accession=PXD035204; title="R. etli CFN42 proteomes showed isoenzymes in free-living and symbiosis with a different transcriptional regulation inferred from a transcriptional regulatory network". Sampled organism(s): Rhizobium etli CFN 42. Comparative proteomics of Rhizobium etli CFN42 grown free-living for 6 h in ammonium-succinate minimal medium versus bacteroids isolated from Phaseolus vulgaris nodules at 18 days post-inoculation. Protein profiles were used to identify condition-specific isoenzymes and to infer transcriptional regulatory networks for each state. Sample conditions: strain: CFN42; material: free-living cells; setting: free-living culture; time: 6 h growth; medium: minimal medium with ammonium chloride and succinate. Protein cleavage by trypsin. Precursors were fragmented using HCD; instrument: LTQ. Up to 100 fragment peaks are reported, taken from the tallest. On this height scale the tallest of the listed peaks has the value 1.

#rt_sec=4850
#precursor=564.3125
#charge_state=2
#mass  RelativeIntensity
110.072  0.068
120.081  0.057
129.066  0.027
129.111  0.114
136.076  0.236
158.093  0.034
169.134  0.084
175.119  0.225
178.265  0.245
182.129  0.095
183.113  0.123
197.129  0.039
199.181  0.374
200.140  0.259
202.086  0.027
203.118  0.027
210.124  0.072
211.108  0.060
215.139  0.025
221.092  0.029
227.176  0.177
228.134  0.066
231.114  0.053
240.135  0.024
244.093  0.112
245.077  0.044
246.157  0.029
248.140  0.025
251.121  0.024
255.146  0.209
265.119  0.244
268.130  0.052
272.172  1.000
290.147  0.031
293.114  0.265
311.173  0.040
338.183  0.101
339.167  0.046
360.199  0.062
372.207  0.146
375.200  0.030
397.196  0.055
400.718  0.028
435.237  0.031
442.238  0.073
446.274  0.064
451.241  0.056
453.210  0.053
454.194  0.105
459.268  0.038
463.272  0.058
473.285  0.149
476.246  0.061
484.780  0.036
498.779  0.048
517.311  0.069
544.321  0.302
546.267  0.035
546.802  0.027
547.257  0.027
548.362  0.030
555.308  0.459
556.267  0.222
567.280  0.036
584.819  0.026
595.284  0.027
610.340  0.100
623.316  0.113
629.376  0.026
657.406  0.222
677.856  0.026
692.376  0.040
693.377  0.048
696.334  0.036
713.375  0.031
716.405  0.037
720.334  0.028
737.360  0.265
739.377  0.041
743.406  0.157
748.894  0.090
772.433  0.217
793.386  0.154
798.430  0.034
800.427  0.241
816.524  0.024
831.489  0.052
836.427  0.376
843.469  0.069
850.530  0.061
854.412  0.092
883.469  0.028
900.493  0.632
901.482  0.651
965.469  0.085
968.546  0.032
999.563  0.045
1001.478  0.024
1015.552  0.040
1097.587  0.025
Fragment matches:
  175.12 y1
  246.16 y2
  360.20 y3
  473.29 y4
  544.32 y5
  657.41 y6
  772.43 y7
  843.47 y8
  900.49 y9
  999.56 y10
  228.13 b2
  158.09 y1-NH3
  883.47 y9-NH3
  442.24 y9-NH3 2+
  210.12 b2-H2O
  211.11 b2-NH3
  268.13 b3-NH3
  338.18 b4-H2O
  339.17 b4-NH3
  453.21 b5-H2O
  454.19 b5-NH3
  567.28 b6-NH3
  200.14 a2
  555.31 parent-H2O 2+
  244.09 internal GAD
Best hit: QVGADLALNAR 99%
Error: +0.9 ppm; Share of listed intensity explained: 31%; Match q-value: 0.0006; Precursor neutral mass: 1126.610 Da
Probable co-eluting peptide: LLTGPEAGITR [z=2] - b2 227.18, y4 446.27, y5 517.31, y7 743.41, y8 800.43, y9 901.48